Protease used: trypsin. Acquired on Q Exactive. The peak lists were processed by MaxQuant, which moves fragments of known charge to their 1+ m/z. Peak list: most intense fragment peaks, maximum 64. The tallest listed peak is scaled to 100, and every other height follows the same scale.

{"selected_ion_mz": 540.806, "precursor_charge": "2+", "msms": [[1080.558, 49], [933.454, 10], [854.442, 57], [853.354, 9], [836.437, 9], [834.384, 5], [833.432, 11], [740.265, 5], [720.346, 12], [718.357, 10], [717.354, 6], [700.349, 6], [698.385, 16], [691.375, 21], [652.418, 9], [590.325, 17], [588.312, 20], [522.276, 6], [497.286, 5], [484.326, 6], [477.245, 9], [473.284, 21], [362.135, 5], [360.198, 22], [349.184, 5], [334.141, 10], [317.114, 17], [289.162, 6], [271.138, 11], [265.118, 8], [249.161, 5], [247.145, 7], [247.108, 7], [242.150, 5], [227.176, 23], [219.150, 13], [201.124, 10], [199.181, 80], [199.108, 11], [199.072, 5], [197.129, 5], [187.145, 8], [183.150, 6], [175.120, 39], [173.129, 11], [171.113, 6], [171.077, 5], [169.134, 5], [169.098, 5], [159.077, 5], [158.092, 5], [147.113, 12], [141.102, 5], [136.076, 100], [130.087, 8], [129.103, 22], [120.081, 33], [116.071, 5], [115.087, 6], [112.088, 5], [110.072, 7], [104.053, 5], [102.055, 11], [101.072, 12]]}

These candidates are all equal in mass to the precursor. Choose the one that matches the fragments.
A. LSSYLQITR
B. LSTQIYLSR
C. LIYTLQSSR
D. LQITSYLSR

Answer C: LIYTLQSSR. How many b and y ions does each candidate match? 2 for A, 2 for B, 7 for C and 2 for D.

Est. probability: 0.99
Ion assignments:
175.120: y1
349.184: y3
477.245: y4
590.325: y5
691.375: y6
854.442: y7
227.176: b2
158.092: y1-17
199.181: a2
242.150: LQ internal
247.108: YT-18 internal
265.118: YT internal
101.072: immonium Q
112.088: immonium R-17
136.076: immonium Y